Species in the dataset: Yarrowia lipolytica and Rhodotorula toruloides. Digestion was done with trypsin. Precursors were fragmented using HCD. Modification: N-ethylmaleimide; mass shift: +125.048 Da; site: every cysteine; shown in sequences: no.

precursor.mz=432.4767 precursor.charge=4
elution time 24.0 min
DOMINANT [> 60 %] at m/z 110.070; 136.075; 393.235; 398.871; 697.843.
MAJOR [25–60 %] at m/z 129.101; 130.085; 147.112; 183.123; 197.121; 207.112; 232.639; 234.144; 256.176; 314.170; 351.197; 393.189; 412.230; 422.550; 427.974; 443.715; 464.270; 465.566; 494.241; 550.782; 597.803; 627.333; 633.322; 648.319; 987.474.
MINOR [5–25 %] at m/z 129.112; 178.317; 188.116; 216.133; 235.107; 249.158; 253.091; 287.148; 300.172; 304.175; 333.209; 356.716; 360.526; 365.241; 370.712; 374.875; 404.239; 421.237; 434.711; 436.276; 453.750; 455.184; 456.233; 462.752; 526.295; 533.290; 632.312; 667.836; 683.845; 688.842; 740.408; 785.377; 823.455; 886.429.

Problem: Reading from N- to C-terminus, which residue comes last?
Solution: Lysine (K).

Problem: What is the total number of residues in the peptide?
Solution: 15 residues.

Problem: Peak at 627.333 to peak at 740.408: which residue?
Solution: The gap amounts to 113.075; the matching residue is leucine or isoleucine (L/I) at residue mass 113.084.

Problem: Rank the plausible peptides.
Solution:
* RVHAYLTTHDAEVSK | 0.99

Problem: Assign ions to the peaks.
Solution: 147.112 y1, 234.144 y2, 333.209 y3, 533.290 y5, 648.319 y6, 785.377 y7, 393.189 y7^2, 886.429 y8, 443.715 y8^2, 987.474 y9, 494.241 y9^2, 550.782 y10^2, 632.312 y11^2, 667.836 y12^2, 256.176 b2, 393.235 b3, 197.121 b3^2, 464.270 b4, 232.639 b4^2, 627.333 b5, 314.170 b5^2, 740.408 b6, 370.712 b6^2, 421.237 b7^2, 360.526 b9^3, 597.803 b10^2, 398.871 b10^3, 633.322 b11^2, 422.550 b11^3, 697.843 b12^2, 465.566 b12^3, 129.101 y1-H2O, 130.085 y1-NH3, 216.133 y2-H2O, 434.711 y8-H2O^2, 188.116 b3-H2O^2, 823.455 b7-H2O, 412.230 b7-H2O^2, 462.752 b8-H2O^2, 688.842 b12-H2O^2, 129.112 a1, 365.241 a3, 436.276 a4, 427.974 precursor-H2O^4, 207.112 internal-AY-CO, 235.107 internal-AY, 253.091 internal-HD, 455.184 internal-TTHD, 110.070 H immonium, 136.075 Y immonium

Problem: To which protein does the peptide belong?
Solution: glutamine--tRNA ligase (FGENESH: predicted gene_3.558, A0A0K3CGC5, Rhodotorula toruloides), residues 131 to 145.

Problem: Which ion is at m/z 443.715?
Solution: m/z 443.715 represents y8^2, namely the last 8 residues (THDAEVSK), charge 2+.